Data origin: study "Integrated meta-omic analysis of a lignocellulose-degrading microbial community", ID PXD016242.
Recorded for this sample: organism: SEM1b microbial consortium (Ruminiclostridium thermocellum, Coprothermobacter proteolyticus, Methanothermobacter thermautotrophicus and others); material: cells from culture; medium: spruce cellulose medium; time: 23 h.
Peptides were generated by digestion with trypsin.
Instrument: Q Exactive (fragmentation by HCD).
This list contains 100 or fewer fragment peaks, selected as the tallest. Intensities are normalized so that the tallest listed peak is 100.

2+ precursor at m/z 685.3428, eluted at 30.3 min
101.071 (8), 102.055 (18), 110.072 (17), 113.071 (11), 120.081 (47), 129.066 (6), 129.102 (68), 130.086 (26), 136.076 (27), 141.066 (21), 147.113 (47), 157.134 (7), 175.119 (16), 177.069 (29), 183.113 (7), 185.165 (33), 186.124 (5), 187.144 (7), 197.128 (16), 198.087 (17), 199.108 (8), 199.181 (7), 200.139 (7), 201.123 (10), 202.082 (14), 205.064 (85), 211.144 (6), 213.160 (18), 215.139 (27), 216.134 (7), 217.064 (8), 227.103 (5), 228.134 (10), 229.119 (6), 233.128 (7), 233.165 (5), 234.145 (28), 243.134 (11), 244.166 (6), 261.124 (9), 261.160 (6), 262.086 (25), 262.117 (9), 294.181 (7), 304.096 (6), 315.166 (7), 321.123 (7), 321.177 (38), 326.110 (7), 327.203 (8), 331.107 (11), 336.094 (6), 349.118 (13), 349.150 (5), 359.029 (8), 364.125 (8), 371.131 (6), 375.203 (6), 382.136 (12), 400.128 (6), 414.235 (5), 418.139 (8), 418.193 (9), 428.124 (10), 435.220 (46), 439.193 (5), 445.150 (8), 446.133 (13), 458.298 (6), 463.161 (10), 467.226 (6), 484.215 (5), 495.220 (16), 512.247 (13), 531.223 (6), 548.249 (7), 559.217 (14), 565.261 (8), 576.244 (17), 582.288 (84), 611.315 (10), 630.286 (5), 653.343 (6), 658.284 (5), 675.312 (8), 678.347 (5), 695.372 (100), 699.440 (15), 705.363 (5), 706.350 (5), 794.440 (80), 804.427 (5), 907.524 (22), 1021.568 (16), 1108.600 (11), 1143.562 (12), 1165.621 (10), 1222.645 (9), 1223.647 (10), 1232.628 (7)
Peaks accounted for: Imm-F = 120.081 | y1-H2O = 129.102 | y1-NH3 = 130.086 | b2-CH4SO = 141.066 | y1 = 147.113 | a2 = 177.069 | internal-LV-CO = 185.165 | b3-CH4SO = 198.087 | internal-NL-CO = 200.139 | internal-SN = 202.082 | b2 = 205.064 | internal-LV = 213.160 | y2-H2O = 216.134 | internal-NL = 228.134 | internal-IF-CO = 233.165 | y2 = 234.145 | internal-IF = 261.160 | b3 = 262.086 | internal-FN = 262.117 | internal-SNL = 315.166 | a4 = 321.123 | y3 = 321.177 | internal-NLV = 327.203 | b4-H2O = 331.107 | b4 = 349.118 | internal-FNS = 349.150 | internal-IFN = 375.203 | internal-SNLV = 414.235 | y4-NH3 = 418.193 | y4 = 435.220 | b5-H2O = 445.150 | b5-NH3 = 446.133 | b5 = 463.161 | b6-CH4SO = 512.247 | a6 = 548.249 | b6-NH3 = 559.217 | y5-NH3 = 565.261 | b6 = 576.244 | y5 = 582.288 | b7-CH4SO = 611.315 | precursor-CH4SO²⁺ = 653.343 | b7-NH3 = 658.284 | b7 = 675.312 | y6-NH3 = 678.347 | y6 = 695.372 | y7 = 794.440 | y8 = 907.524 | y9 = 1021.568 | y10 = 1108.600 | y11 = 1165.621 | y12 = 1222.645 | y12 M+1 = 1223.647
Candidate peptides: {"M[+15.9949]GGSNLVIFNSSK": "almost certain"}
PTMs: oxidation on M1 | Elemental formula: C58H96N16O20S | Precursor mass error: +0.2 ppm | Backbone bonds with an ion: 12 of 12 | Protein match: Extracellular solute-binding protein family 1 (Cthe_1020, A3DE73) | Position in protein: 332-344 | Species: Acetivibrio thermocellus | Neutral mass: 1368.671 Da | Termini: one end was not made by the enzyme | Residues whose order the peaks leave open: none